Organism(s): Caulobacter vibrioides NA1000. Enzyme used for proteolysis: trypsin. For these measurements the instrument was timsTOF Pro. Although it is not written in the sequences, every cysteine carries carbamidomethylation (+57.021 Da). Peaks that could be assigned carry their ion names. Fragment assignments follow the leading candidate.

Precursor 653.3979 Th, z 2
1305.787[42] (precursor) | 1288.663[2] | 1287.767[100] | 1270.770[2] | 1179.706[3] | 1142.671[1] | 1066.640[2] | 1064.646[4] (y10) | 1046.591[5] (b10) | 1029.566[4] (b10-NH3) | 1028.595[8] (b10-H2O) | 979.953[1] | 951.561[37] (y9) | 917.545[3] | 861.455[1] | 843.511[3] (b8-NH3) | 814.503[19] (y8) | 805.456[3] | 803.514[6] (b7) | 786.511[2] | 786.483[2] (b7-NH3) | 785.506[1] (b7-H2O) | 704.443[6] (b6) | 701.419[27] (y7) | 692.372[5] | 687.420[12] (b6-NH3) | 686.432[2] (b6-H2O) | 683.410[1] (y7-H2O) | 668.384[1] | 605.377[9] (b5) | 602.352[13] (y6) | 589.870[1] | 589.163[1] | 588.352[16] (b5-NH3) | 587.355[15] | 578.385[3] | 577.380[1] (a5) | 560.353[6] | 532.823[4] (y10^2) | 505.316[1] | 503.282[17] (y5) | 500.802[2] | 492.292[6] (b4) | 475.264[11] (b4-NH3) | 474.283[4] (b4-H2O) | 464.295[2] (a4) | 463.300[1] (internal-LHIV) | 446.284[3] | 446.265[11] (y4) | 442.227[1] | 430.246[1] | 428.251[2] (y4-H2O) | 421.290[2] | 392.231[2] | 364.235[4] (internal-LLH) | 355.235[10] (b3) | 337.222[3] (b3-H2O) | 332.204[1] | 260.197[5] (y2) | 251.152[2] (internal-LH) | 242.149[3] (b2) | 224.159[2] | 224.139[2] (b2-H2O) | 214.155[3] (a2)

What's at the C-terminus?
Lysine, symbol K.

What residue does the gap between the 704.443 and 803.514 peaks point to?
The gap amounts to 99.071; the matching residue is valine (V) at residue mass 99.068.

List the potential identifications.
QLLHIVVGGELK
P(correct): 99%

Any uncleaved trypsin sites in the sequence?
Zero missed sites.

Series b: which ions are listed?
b2, b3, b4, b5, b6, b7 and b10.

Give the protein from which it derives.
Inositol monophosphatase (CCNA_00309, A0A0H3C6H7), residues 8 to 19.